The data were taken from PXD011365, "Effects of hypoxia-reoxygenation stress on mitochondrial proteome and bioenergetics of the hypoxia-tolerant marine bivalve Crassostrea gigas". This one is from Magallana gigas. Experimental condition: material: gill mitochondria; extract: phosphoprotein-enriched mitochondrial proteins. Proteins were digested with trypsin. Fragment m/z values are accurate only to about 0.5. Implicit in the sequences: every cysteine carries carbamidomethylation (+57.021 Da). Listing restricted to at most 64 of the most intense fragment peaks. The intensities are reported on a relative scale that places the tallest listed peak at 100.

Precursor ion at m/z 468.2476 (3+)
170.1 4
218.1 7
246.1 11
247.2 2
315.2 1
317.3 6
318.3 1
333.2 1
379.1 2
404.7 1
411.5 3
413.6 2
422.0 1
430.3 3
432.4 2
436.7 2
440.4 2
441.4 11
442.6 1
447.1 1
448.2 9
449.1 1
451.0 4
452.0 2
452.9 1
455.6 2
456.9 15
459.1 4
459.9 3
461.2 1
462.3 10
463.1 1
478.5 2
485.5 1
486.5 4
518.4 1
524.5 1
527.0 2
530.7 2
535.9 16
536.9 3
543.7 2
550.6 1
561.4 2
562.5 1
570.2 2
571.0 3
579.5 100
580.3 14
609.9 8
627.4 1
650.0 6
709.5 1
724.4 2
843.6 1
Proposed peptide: NMSVKPANLMAAR
Confidence in the match: almost certain
Precursor mass error: -0.8 ppm
Share of listed intensity explained: 56%
Bonds covered: 4 of 12
Taxon: Magallana gigas
Neutral mass: 1401.721 Da
Stretches of unproven order: N1-S3, K5-L9, A11-R13
Interpreted peaks:
- a2, 218.1
- y2 or b2, 246.1
- y3, 317.3
- y4, 448.2
- y4 iso1, 449.1
- prec-H2O³⁺, 462.3
- y9²⁺, 486.5
- y10²⁺, 535.9
- y11²⁺ or b11²⁺, 579.5